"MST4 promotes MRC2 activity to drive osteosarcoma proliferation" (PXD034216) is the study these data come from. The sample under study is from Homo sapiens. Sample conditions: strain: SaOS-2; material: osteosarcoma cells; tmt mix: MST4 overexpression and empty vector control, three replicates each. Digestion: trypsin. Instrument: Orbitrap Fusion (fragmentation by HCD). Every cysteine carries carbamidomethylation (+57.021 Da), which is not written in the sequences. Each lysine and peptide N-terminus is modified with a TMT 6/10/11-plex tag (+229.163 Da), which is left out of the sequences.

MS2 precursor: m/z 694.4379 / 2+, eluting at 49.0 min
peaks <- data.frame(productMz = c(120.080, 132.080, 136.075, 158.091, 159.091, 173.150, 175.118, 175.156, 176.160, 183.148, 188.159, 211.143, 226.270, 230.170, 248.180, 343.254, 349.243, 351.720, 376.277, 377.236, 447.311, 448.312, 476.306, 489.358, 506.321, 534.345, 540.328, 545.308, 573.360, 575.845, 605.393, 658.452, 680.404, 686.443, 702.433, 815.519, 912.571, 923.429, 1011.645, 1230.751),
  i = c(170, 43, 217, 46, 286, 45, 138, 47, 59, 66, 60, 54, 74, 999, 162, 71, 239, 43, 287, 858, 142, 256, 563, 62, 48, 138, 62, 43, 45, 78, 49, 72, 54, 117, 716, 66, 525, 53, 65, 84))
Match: FVPLPASAK
Estimated confidence: confident
Formula: C61[13C]8H112N12[15N]2O15 | Precursor error: -2.0 ppm | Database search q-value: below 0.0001 | Source protein: Tapasin (TAPBP, O15533) | Location: 96-104 | Organism: Homo sapiens | Neutral mass: 1386.861 Da | Order not shown by the fragments: P5-A6
Peaks accounted for: whole tag = 230.170; b1 = 377.236; y5 = 702.433; b2 = 476.306; y7 = 912.571; y1 = 376.277; a2 = 448.312; a1 = 349.243; immonium F = 120.080; y2 = 447.311; y3 = 534.345; b4 = 686.443; a4 = 658.452; y6 = 815.519; internal-PL-CO = 183.148; y8 = 1011.645; internal-PL = 211.143; y8++ = 506.321; b3 = 573.360; y5++ = 351.720